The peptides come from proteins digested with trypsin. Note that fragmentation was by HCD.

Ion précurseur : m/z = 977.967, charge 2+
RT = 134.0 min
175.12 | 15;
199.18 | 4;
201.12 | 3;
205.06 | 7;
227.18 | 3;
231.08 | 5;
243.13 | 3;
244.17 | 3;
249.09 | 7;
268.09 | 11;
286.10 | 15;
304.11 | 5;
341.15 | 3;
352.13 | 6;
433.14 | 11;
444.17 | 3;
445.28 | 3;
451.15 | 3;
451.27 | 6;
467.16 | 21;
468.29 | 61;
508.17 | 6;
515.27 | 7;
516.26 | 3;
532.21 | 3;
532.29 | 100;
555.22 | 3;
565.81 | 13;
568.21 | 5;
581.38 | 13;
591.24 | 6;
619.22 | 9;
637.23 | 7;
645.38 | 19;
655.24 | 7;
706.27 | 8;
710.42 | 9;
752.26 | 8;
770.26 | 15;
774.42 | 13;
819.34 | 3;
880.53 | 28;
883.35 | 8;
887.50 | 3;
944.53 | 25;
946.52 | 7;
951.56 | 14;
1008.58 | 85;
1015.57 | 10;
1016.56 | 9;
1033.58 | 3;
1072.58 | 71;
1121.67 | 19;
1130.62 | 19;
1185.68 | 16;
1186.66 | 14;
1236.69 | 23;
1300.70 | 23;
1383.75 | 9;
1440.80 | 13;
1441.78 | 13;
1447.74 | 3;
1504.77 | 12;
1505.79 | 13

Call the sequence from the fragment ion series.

Precursor m/z = 977.967, charge = 2+, neutral mass = 1953.919 Da.

The y series is read from the C-terminus and starts from water plus a proton (19.018):
y1 175.12: +156.10 = R
y? 532.29: +357.17 = residues not identified by this step
y? 645.38: +113.09 = L/I
y? 774.42: +129.04 = E
y? 887.50: +113.08 = L/I
y? 944.53: +57.03 = G
y? 1015.57: +71.04 = A
y? 1072.58: +57.01 = G
y? 1185.68: +113.10 = L/I
y? 1300.70: +115.02 = D
y? 1504.77: +204.07 = possibly F + G, or G + M(+15.99) (order not shown)
Beyond the last y ion, up to the whole peptide (MH+): 450.16 = residues not identified by this step

The b-ion series, read from the N-terminus, with a start of 1.007 (one proton):
b? 304.11: +303.10 = residues not identified by this step
b? 451.15: +147.04 = M(+15.99)
b? 508.17: +57.02 = G
b? 655.24: +147.07 = F
b? 770.26: +115.02 = D
b? 883.35: +113.09 = L/I

Sequence with mass gaps: [303.10]M(+15.99)GFDLGAGLEL[357.17]R. Any L could be I.

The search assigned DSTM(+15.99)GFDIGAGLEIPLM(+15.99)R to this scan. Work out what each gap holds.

303.10 = DST (calculated 303.107)
357.17 = PLM(+15.99) (calculated 357.172)
Peptide mass: 1953.918 Da (calculated).

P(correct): 99%
Ions assigned: 175.12 -> y1 | 532.29 -> y4 | 645.38 -> y5 | 774.42 -> y6 | 887.50 -> y7 | 944.53 -> y8 | 1015.57 -> y9 | 1072.58 -> y10 | 1185.68 -> y11 | 1300.70 -> y12 | 1447.74 -> y13 | 1504.77 -> y14 | 304.11 -> b3 | 451.15 -> b4 | 508.17 -> b5 | 655.24 -> b6 | 770.26 -> b7 | 883.35 -> b8 | 468.29 -> y4-CH4SO | 515.27 -> y4-NH3 | 581.38 -> y5-CH4SO | 710.42 -> y6-CH4SO | 880.53 -> y8-CH4SO | 951.56 -> y9-CH4SO | 1008.58 -> y10-CH4SO | 1121.67 -> y11-CH4SO | 1236.69 -> y12-CH4SO | 286.10 -> b3-H2O | 433.14 -> b4-H2O | 444.17 -> b5-CH4SO | 591.24 -> b6-CH4SO | 637.23 -> b6-H2O | 706.27 -> b7-CH4SO | 752.26 -> b7-H2O | 205.06 -> internal M(+15.99)G | 231.08 -> internal TM(+15.99)-H2O | 243.13 -> internal LE | 249.09 -> internal TM(+15.99) | 352.13 -> internal M(+15.99)GF | 467.16 -> internal M(+15.99)GFD